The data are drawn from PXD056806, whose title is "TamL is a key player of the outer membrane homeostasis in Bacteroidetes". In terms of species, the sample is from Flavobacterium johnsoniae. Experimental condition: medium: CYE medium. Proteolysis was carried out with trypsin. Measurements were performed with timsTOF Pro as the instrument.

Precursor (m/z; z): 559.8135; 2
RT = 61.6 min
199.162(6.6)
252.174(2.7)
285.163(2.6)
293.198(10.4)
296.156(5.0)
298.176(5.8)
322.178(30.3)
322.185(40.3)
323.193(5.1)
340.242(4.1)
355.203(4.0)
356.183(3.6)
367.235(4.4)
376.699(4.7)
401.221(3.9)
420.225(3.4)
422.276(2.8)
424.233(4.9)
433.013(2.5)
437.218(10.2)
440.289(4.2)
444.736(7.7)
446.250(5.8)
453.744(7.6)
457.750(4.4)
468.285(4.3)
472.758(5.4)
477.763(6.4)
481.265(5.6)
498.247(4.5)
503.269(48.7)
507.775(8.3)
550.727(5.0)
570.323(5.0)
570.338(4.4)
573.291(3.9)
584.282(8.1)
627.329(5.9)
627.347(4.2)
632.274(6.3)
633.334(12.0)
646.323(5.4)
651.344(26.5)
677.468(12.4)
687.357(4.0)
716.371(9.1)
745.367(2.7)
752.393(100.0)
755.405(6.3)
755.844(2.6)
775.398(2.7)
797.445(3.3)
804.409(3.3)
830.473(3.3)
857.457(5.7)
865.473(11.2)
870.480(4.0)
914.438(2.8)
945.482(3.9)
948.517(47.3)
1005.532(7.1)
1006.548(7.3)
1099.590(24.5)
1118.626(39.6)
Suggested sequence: IGT(-h2o)ITTIDFR (prob. 0.60); else IGT(-h2o)ITTLDFR (prob. 0.30)
Leucine and isoleucine cannot be told apart here.
Measured neutral mass: 1117.612 Da
Assigned peaks for the leading candidate: {"322.185": "y2 +FR", "437.218": "y3 +D", "651.344": "y5 +TI", "752.393": "y6 +T", "376.699": "y6 2+", "865.473": "y7 +I", "948.517": "y8 +T(-h2o)", "1005.532": "y9 +G", "503.269": "y9 2+", "367.235": "b4", "468.285": "b5 +T", "797.445": "b8 +TID", "633.334": "y5-H2O", "424.233": "y7-H2O 2+", "440.289": "a5", "1118.626": "precursor", "298.176": "internal T(-h2o)IT"}